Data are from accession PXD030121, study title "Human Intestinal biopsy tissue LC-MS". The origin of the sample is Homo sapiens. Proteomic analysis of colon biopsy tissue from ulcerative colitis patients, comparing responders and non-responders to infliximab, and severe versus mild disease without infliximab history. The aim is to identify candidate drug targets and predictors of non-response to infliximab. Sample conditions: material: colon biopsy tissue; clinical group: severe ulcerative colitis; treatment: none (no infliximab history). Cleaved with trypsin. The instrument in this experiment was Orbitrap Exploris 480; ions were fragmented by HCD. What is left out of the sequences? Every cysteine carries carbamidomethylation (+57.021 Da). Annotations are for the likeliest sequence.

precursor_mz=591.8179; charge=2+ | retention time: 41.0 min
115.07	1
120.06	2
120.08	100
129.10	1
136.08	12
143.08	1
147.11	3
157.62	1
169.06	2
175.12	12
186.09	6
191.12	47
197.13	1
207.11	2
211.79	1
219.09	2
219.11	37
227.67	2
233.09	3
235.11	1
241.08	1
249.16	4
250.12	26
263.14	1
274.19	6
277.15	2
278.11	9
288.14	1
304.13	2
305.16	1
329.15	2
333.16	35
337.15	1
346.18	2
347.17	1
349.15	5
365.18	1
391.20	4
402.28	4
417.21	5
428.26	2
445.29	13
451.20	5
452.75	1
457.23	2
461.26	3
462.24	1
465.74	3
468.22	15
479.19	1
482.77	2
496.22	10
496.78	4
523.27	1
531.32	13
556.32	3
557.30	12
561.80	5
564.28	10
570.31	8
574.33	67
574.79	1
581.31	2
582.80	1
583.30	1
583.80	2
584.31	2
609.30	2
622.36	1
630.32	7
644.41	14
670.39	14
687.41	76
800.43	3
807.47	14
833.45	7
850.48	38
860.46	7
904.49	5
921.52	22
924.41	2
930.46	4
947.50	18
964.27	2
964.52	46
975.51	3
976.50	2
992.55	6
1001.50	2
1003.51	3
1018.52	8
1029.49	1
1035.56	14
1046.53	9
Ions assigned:
y1	175.12
y2	274.19
y3	445.29
y4	574.33
y5	687.41
y6	850.48
y7	964.52
y8	1035.56
b2	219.11
b3	333.16
b4	496.22
b5	609.30
y3-NH3	428.26
y4-H2O	556.32
y4-NH3	557.30
y5-NH3	670.39
y6-NH3	833.45
y7-NH3	947.50
b4-NH3	479.19
a2	191.12
a3	305.16
a4	468.22
a5	581.31
int(AN)	186.09
int(YI-CO)	249.16
int(NY-CO)	250.12
int(YI)	277.15
int(NY)	278.11
int(ANY)	349.15
int(NYI)	391.20
F immonium	120.08
Y immonium	136.08
Interpretation: FANYIEK(carb)VR
Reliability: strong, 90%
Formula: C54H83N15O15
Calculated mass: 1181.6193 Da
Precursor mass error: +1.6 ppm
Intensity explained: 74%
Backbone bonds with an ion: 8 of 8
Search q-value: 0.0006
From protein: Desmin (DES, P17661)
Protein's organism: Homo sapiens
Measured neutral mass: 1181.621 Da